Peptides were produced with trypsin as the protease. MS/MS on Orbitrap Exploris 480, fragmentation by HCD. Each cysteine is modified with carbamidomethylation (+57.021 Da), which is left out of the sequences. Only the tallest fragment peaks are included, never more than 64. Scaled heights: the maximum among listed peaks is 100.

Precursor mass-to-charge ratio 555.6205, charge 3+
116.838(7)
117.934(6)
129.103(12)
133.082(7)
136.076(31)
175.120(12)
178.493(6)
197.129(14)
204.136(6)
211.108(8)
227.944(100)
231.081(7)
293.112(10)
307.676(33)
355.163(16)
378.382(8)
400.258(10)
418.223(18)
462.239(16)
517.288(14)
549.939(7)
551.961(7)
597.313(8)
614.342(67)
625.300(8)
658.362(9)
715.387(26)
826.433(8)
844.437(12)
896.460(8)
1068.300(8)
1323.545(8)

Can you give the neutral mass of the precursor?
1663.840 Da, i.e. (m/z − 1.00728) × 3.

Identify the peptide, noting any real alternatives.
#1 SM[Oxidation]KVPVYETPVGWR (firm)

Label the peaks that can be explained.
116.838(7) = n/a
117.934(6) = n/a
129.103(12) = n/a
133.082(7) = n/a
136.076(31) = Imm-Y
175.120(12) = y1
178.493(6) = n/a
197.129(14) = internal-VP
204.136(6) = n/a
211.108(8) = n/a
227.944(100) = n/a
231.081(7) = n/a
293.112(10) = internal-YE
307.676(33) = y5^2+
355.163(16) = n/a
378.382(8) = n/a
400.258(10) = n/a
418.223(18) = y3
462.239(16) = b4
517.288(14) = y4
549.939(7) = p-NH3^3+
551.961(7) = n/a
597.313(8) = y5-NH3
614.342(67) = y5
625.300(8) = n/a
658.362(9) = b6
715.387(26) = y6
826.433(8) = y7-H2O
844.437(12) = y7
896.460(8) = n/a
1068.300(8) = n/a
1323.545(8) = n/a

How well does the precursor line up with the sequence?
Taking 555.6203 as the calculated m/z, the error equals +0.3 ppm.

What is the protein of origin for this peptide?
Phosphoglucomutase-like protein 5 (GW7_05832, G5BXE4, Heterocephalus glaber), residues 326 to 339.